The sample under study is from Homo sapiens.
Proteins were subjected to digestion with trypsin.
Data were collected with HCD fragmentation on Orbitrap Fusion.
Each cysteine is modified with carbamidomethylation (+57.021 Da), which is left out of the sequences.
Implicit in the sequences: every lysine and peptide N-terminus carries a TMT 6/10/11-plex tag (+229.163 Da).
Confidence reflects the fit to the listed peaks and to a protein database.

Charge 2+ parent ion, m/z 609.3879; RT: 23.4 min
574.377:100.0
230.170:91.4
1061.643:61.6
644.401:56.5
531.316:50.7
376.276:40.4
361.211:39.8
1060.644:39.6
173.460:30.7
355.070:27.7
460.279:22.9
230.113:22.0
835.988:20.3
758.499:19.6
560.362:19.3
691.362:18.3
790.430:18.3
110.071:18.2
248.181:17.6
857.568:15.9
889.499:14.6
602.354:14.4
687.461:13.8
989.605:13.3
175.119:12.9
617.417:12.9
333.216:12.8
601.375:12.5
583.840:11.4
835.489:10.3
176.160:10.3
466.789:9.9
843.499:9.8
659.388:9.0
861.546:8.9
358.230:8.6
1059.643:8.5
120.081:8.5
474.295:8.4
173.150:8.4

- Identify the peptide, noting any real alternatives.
  MVAIPTK, 0.99

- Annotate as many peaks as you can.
  y1 at 376.28; y3 at 574.38; y4 at 687.46; y5 at 758.50; y6 at 857.57; b1 at 361.21; b2 at 460.28; b3 at 531.32; b4 at 644.40; a1 at 333.22; cleaved tag at 230.17